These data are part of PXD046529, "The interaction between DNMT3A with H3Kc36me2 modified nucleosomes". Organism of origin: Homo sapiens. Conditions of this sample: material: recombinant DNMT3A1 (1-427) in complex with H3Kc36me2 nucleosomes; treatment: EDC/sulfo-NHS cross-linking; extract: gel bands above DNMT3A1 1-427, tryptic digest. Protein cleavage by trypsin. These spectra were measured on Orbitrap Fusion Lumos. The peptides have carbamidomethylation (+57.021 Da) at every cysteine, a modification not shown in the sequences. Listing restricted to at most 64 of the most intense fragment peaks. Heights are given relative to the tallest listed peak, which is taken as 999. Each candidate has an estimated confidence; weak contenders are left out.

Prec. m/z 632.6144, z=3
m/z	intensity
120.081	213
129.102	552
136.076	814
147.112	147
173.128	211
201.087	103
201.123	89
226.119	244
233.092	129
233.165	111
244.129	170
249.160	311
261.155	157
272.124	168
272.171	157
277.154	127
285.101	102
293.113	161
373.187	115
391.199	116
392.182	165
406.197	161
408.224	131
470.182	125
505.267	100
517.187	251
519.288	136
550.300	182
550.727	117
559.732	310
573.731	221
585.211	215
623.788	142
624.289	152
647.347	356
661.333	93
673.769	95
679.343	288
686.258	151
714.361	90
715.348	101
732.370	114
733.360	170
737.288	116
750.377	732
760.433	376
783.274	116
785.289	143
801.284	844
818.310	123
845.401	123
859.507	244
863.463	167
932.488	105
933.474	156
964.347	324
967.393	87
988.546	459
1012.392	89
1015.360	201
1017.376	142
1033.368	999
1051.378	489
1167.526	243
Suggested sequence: HM[Oxidation]NADTDYS[Dehydrated]IAEAAFNK (prob. 90%)
PTMs: oxidation on M2 and dehydration on S9
Mass error: +3.1 ppm
Share of listed intensity explained: 59%
Species: Escherichia coli
Neutral mass: 1894.821 Da
Residues whose order the peaks leave open: H1-M2, N3-A4
Marked peaks:
- 120.081: imm(F)
- 129.102: y1-H2O+
- 136.076: imm(Y)
- 147.112: y1+
- 201.087: int. AE
- 233.092: int. YS[Dehydrated]
- 244.129: y2-NH3+
- 261.155: y2+
- 272.124: int. AEA
- 285.101: b2+
- 293.113: b5++
- 391.199: y3-NH3+
- 408.224: y3+
- 470.182: b4+
- 517.187: b9++
- 550.300: y5+
- 573.731: b10++
- 585.211: b5+
- 661.333: y6-H2O+
- 673.769: b12++
- 679.343: y6+
- 686.258: b6+
- 732.370: y7-H2O+
- 733.360: y7-NH3+
- 737.288: b7-CH4SO+
- 750.377: y7+
- 783.274: b7-H2O+
- 801.284: b7+
- 863.463: y8+
- 932.488: y9+
- 964.347: b8+
- 1015.360: b9-H2O+
- 1033.368: b9+